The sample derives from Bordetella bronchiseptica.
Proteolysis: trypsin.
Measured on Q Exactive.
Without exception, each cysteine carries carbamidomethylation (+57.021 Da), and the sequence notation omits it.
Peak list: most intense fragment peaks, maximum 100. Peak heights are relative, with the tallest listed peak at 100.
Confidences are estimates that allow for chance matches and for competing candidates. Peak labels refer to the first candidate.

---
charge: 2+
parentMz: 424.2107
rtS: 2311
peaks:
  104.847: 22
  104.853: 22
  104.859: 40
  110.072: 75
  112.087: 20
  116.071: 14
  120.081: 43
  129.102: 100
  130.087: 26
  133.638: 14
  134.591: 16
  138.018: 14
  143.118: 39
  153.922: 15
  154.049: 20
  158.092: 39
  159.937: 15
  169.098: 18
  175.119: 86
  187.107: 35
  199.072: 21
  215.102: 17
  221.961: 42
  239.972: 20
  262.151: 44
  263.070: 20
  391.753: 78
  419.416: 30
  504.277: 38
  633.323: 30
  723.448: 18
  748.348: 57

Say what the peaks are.
112.087 Imm-R-NH3; 158.092 y1-NH3+; 175.119 y1+; 187.107 a2+; 215.102 b2+; 262.151 y2+; 504.277 y4+; 633.323 y5+; 748.348 y6+

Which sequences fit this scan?
VDELESR 0.99

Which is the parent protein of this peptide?
Succinate dehydrogenase flavoprotein subunit (sdhA, A0A0H3M136), residues 448 to 454.